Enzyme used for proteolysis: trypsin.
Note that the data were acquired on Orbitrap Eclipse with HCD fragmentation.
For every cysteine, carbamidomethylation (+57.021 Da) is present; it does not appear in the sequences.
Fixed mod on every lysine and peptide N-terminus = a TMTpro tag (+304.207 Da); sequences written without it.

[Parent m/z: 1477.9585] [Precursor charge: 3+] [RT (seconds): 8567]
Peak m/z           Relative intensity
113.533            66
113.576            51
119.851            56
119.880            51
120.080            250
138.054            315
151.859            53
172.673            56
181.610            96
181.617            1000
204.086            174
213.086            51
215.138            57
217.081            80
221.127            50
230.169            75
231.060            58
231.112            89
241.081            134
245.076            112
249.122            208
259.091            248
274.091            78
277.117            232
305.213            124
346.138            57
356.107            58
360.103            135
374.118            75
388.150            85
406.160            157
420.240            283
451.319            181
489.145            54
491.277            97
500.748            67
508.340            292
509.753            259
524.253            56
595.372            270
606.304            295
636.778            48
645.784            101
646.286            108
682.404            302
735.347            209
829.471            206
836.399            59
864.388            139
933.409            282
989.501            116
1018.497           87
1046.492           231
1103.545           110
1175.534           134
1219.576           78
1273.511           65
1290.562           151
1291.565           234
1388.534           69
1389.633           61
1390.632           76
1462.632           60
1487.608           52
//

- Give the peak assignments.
  120.080 (immonium F), 217.081 (DT internal), 221.127 (TF-CO internal), 231.060 (DD internal), 231.112 (TF-H2O internal), 241.081 (EE-H2O internal), 245.076 (DE internal), 249.122 (TF internal), 259.091 (EE internal), 277.117 (EF internal), 305.213 (tag ion), 356.107 (DEE-H2O internal), 360.103 (DDE internal), 374.118 (DEE internal), 388.150 (EEF-H2O internal), 406.160 (EEF internal), 420.240 (b1), 451.319 (y1), 489.145 (DDEE internal), 491.277 (b2), 508.340 (y2), 595.372 (y3), 606.304 (b3), 682.404 (y4), 735.347 (b4), 829.471 (y5), 836.399 (a5), 864.388 (b5), 933.409 (b6-H3PO4), 989.501 (y6), 1046.492 (b7-H3PO4), 1103.545 (y7), 1175.534 (b8-H3PO4), 1273.511 (b8), 1290.562 (b9-H3PO4), 1291.565 (b9-H3PO4 13C), 1388.534 (b9), 1389.633 (b10-H3PO4), 1390.632 (b10-H3PO4 13C), 1462.632 (y10), 1487.608 (b10)

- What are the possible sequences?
  * DADEES[Phospho]IEDVDDEEFEELIDTFEDDNCFSSGK 0.99

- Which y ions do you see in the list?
  y1, y2, y3, y4, y5, y6, y7 and y10.